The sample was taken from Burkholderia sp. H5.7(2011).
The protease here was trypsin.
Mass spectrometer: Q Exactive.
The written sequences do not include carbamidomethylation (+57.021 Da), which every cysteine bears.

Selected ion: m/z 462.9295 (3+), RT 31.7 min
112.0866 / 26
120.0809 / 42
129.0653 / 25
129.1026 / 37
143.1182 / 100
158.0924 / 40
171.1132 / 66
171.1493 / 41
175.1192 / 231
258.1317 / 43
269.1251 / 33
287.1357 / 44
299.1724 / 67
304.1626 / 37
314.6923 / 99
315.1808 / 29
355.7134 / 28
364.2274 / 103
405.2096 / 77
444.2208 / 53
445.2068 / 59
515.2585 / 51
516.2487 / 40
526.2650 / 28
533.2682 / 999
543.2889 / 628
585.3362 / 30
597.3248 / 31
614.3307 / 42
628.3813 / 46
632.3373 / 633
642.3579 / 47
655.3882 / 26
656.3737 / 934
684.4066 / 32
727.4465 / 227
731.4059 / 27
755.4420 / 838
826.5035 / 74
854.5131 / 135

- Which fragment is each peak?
  175.1192 (y1), 304.1626 (y2), 405.2096 (y3), 533.2682 (y5), 632.3373 (y6), 731.4059 (y7), 315.1808 (b3), 158.0924 (b3^2), 543.2889 (b5), 656.3737 (b6), 755.4420 (b7), 854.5131 (b8), 287.1357 (y2-NH3), 444.2208 (y4-H2O), 445.2068 (y4-NH3), 515.2585 (y5-H2O), 258.1317 (y5-H2O^2), 614.3307 (y6-H2O), 526.2650 (b5-NH3), 628.3813 (a6), 727.4465 (a7), 129.0653 (int AG), 143.1182 (int VA-CO), 171.1132 (int VA), 112.0866 (imm R-NH3)

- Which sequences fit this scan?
  ASRLDLVVAGTER
Certainty: 0.99

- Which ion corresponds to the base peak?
  m/z 533.2682 represents y5, namely the last 5 residues (AGTER), charge 1+.

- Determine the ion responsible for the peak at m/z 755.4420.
  The m/z 755.4420 peak is b7, meaning the first 7 residues (ASRLDLV), charge 1+.

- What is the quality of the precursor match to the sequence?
  Taking 462.9282 as the calculated m/z, the error equals +2.9 ppm.